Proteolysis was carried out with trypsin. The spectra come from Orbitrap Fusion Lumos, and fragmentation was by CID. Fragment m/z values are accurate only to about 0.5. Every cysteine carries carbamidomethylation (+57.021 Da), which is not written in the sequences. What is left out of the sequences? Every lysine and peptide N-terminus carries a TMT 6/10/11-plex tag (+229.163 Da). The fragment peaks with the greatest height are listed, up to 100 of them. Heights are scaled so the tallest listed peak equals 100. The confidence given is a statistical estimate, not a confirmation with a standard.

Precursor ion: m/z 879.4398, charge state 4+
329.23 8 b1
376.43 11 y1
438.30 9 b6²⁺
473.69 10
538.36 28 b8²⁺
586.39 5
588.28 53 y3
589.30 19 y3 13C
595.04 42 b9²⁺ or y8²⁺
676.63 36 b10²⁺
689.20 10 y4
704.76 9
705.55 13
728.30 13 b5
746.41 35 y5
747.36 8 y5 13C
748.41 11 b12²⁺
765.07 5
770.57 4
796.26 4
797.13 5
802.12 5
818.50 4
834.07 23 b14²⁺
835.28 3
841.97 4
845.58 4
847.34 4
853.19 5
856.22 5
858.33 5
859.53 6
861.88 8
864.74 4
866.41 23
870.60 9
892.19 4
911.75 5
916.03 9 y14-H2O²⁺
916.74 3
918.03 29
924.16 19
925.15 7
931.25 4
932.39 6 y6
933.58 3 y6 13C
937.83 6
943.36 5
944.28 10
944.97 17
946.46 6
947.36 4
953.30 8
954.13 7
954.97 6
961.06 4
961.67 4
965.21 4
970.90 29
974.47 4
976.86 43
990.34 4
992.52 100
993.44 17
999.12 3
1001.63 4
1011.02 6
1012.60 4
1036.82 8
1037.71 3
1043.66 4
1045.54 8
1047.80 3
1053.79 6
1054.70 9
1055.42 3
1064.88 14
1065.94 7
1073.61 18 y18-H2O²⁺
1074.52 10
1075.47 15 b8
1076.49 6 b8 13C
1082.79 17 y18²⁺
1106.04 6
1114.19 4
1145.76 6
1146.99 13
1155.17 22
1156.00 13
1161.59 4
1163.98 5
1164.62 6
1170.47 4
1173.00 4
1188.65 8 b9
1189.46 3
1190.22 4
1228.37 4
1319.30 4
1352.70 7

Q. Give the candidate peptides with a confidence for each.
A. VPMNGFAELYGSNGPQSFTVEQWGTPDK
Reliability: near certain, 99%

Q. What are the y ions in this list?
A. y1, y3, y4, y5, y6 and y18.

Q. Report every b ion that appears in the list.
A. b1, b5, b6, b8, b9, b10, b12 and b14.

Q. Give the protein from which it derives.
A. E3 ubiquitin-protein ligase NEDD4 (Nedd4, P46935), residues 820 to 847.

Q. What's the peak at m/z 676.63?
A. m/z 676.63, ion b10²⁺, the first 10 residues (VPMNGFAELY), charge 2+.